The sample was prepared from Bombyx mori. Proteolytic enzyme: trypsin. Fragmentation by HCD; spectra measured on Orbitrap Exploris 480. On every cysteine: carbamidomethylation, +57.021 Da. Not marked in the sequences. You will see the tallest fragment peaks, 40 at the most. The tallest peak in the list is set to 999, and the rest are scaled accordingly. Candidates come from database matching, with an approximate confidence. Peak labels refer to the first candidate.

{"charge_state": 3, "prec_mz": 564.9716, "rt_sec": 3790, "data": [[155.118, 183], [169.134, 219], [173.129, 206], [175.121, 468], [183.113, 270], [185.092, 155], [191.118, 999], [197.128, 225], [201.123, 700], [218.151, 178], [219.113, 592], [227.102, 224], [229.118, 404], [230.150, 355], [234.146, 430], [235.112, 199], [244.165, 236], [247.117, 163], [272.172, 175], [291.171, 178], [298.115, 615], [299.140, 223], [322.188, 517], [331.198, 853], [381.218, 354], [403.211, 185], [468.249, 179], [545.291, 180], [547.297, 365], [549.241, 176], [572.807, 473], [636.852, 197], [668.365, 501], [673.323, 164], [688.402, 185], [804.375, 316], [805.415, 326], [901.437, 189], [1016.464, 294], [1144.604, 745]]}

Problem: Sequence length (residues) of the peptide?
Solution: It contains 15 residues.

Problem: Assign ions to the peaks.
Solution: a2 = 191.118, b2 = 219.113, y2 = 234.146, y5^2 = 291.171, TTK internal = 331.198, y3 = 381.218, y7^2 = 403.211, y4 = 468.249, y10^2 = 572.807, y11^2 = 636.852, y6 = 668.365, y7 = 805.415, y10 = 1144.604

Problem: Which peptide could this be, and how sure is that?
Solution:
1. FATTKPEIHSLSFSK [99%]

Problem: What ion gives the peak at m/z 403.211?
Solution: m/z 403.211 is y7^2: the last 7 residues (HSLSFSK), charge 2+.